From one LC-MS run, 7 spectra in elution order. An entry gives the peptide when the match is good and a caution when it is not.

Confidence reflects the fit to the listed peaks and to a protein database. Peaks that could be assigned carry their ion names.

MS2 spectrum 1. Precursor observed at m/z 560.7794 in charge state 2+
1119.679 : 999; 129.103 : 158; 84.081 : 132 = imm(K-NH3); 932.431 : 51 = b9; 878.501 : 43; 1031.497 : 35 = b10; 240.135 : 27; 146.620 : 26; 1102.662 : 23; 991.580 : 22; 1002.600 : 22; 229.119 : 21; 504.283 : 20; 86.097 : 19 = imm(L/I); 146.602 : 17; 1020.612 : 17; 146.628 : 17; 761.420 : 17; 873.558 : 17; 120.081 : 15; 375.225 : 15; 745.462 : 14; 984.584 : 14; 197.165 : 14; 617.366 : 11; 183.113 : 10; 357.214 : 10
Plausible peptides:
* [Acetyl]-SSSGLNSEKVA 0.60
Probably co-isolated: KLFEKVKEV, charge 2, m/z 560.34; its peaks: 375.225 -> y3; 745.462 -> b6; 873.558 -> b7; 878.501 -> y7; 991.580 -> y8; 1002.600 -> b8

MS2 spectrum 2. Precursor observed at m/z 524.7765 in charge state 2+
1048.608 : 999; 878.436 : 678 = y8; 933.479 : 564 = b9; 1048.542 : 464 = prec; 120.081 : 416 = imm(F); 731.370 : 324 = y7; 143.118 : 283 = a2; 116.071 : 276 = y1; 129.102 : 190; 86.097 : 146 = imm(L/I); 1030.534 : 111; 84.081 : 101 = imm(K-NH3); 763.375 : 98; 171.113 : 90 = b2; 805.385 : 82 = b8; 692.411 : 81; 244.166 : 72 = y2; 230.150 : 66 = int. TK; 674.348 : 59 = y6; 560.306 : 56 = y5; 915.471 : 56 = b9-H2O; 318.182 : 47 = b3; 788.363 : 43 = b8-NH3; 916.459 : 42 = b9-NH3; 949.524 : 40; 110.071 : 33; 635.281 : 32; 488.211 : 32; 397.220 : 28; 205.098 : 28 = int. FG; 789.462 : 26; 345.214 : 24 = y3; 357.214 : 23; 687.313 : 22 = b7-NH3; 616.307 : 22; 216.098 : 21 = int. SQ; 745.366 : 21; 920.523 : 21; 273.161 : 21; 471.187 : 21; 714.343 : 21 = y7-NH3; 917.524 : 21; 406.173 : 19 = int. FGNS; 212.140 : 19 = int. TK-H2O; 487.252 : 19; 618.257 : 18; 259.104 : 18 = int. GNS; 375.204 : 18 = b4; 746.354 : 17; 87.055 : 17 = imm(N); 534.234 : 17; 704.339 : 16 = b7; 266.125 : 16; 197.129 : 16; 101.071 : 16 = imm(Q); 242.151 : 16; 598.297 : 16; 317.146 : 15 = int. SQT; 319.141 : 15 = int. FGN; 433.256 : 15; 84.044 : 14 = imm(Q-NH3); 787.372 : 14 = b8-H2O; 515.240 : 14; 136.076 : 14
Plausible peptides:
* GLFGNSQTKP 0.99
Calculated mass: 1047.5349 Da; Precursor error: +3.4 ppm; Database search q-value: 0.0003; Protein's organism: Homo sapiens

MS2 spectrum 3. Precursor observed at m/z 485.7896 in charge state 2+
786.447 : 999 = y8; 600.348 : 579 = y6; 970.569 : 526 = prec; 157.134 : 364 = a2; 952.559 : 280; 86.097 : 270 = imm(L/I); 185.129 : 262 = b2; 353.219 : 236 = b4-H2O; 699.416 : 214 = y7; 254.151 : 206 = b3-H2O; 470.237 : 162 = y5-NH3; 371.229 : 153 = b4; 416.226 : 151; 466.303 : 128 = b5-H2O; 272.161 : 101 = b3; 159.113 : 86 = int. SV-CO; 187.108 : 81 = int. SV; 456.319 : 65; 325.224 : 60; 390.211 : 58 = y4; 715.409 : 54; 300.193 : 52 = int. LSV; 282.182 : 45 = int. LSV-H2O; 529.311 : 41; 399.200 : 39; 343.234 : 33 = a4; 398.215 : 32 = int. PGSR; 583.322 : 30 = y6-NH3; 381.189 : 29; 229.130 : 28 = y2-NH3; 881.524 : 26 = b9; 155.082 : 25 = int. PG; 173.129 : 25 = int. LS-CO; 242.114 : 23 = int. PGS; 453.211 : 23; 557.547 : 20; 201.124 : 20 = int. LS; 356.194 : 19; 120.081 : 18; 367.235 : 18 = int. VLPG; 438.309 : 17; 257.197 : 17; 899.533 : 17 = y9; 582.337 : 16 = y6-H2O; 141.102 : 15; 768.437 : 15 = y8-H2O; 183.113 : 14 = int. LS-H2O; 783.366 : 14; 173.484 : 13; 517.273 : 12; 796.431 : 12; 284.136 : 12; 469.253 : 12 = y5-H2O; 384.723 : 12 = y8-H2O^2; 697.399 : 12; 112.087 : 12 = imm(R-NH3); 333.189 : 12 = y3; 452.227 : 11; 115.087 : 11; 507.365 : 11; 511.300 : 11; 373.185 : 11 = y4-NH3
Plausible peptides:
* ALSVLPGSRA 0.99
Calculated mass: 969.5607 Da; Precursor error: +4.0 ppm; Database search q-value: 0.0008; Protein's organism: Homo sapiens

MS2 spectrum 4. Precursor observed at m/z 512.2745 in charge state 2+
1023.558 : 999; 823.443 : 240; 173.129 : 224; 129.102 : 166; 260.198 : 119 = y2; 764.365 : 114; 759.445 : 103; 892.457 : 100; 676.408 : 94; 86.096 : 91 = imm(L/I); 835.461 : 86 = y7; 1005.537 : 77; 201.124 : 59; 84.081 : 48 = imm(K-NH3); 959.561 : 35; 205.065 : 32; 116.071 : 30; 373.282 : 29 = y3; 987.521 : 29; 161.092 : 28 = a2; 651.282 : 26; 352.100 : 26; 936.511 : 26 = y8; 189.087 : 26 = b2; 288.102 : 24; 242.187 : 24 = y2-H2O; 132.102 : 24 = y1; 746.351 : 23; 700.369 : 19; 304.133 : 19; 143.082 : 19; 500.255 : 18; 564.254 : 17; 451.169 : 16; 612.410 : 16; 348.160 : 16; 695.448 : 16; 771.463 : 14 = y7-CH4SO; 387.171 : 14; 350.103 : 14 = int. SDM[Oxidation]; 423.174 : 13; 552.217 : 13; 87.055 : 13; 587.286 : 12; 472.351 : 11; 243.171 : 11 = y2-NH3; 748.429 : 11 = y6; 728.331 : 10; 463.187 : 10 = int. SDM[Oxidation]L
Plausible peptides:
* STSDM[Oxidation]LLKL 0.99
Calculated mass: 1022.5318 Da; Precursor error: +2.6 ppm; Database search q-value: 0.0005; Protein's organism: Homo sapiens

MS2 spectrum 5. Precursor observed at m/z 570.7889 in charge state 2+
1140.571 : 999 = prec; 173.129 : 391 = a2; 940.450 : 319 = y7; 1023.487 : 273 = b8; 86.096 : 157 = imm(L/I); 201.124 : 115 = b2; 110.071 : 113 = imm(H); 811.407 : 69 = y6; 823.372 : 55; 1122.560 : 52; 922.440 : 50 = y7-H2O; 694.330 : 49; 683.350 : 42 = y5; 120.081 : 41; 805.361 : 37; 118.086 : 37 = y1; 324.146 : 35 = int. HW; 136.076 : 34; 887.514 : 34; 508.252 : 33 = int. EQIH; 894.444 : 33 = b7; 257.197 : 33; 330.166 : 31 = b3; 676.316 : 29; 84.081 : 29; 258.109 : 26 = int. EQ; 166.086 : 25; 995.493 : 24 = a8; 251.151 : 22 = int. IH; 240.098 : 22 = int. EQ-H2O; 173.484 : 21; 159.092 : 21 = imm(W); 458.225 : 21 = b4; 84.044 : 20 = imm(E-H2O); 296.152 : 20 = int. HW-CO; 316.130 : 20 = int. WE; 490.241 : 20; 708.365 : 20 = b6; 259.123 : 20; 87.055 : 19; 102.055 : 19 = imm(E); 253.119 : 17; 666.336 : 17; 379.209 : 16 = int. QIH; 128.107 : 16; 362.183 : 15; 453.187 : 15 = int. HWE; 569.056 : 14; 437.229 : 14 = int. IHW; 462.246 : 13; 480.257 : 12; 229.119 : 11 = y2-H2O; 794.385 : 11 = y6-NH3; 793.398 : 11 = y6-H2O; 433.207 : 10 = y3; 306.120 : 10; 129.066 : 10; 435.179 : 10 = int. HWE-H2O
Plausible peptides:
* SLEQIHWEV 0.99
Calculated mass: 1139.5611 Da; Precursor error: +1.9 ppm; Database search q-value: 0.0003; Protein's organism: Homo sapiens

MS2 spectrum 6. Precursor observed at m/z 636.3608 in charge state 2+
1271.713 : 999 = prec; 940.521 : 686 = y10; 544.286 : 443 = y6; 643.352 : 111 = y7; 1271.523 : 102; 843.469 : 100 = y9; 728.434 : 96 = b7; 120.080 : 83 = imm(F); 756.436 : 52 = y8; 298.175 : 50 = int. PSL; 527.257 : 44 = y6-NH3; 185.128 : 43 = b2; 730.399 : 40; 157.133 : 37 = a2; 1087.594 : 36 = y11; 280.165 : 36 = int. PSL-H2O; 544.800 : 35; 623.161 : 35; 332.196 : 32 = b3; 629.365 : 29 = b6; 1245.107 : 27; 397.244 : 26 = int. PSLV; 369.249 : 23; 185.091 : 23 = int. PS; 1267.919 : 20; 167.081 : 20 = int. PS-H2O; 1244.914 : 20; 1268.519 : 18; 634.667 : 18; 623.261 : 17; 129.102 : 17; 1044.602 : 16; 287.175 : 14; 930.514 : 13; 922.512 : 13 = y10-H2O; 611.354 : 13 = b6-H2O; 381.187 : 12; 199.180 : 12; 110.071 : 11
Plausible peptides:
* ALFPSLVPGSRGA 0.99
Calculated mass: 1270.7034 Da; Precursor error: +2.9 ppm; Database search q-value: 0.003; Protein's organism: Homo sapiens

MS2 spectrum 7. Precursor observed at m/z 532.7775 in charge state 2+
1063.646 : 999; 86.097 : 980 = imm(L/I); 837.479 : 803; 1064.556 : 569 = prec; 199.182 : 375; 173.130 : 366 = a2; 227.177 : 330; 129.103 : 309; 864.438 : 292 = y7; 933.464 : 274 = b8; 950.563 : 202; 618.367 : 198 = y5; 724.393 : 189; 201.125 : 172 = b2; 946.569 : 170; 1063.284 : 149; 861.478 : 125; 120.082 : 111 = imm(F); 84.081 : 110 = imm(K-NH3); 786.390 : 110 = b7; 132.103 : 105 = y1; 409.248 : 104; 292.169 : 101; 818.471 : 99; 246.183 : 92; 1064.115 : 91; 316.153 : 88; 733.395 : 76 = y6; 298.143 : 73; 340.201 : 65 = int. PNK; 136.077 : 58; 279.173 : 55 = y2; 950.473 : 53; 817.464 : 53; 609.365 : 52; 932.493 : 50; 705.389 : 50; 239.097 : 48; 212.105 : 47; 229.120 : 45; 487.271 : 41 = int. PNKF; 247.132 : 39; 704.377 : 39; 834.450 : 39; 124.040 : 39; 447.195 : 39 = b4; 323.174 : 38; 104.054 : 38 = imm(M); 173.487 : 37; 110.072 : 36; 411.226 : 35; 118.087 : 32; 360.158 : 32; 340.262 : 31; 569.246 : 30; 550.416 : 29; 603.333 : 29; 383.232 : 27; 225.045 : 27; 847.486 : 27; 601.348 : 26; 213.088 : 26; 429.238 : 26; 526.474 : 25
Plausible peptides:
* SLMDPNKFL 0.98
Calculated mass: 1063.5372 Da; Precursor error: +3.0 ppm; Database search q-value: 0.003; Protein's organism: Homo sapiens
Probably co-isolated: ILIDSIYKV, charge 2, m/z 532.32; its peaks: 118.087 -> y1; 227.177 -> b2; 246.183 -> y2; 340.262 -> b3; 409.248 -> y3; 609.365 -> y5; 724.393 -> y6; 818.471 -> b7; 837.479 -> y7; 946.569 -> b8; 950.563 -> y8

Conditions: This sample is of Homo sapiens origin. Sample details: run type: fraction series; strain: SK-N-MC expressing HLA-A*02:01; material: cells; health: Ewing sarcoma; treatment: untreated; extract: HLA class I peptides (bb7.2 immunoprecipitation); fraction: 7. No protease digestion was performed before the peptides were measured. The data come from Orbitrap Fusion.